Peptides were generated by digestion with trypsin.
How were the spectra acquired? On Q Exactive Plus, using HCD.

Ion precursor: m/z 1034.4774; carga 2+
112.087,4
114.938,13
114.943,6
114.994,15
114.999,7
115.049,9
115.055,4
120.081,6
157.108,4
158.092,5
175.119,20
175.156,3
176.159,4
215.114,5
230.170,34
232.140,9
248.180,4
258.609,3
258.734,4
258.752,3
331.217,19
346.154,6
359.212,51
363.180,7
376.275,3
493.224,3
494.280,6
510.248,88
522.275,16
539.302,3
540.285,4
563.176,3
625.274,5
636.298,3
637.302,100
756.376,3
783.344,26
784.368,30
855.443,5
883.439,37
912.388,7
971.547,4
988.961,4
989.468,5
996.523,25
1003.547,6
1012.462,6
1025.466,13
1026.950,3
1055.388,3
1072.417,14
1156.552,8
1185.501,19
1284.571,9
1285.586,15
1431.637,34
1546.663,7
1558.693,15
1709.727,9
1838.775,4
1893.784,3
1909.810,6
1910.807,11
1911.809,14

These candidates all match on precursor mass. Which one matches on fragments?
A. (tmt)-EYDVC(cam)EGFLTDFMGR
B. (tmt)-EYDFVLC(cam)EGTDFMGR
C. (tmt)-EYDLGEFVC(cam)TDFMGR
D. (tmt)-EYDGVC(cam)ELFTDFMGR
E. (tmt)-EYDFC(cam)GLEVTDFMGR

B. The counts of b and y ions that match are 12 for A, 22 for B, 13 for C, 12 for D and 14 for E.

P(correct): 0.99
Peaks accounted for: 175.119 -> y1; 232.140 -> y2; 363.180 -> y3; 510.248 -> y4; 625.274 -> y5; 783.344 -> y7; 912.388 -> y8; 1072.417 -> y9; 1185.501 -> y10; 1284.571 -> y11; 1431.637 -> y12; 1546.663 -> y13; 1709.727 -> y14; 359.212 -> b1; 522.275 -> b2; 637.302 -> b3; 784.368 -> b4; 883.439 -> b5; 996.523 -> b6; 1156.552 -> b7; 1285.586 -> b8; 1558.693 -> b11; 157.108 -> y1-H2O; 158.092 -> y1-NH3; 215.114 -> y2-NH3; 346.154 -> y3-NH3; 493.224 -> y4-NH3; 1055.388 -> y9-NH3; 331.217 -> a1; 494.280 -> a2; 756.376 -> a4; 855.443 -> a5; 1025.466 -> parent-H2O 2+; 112.087 -> immonium R-NH3; 120.081 -> immonium F; 230.170 -> tag ion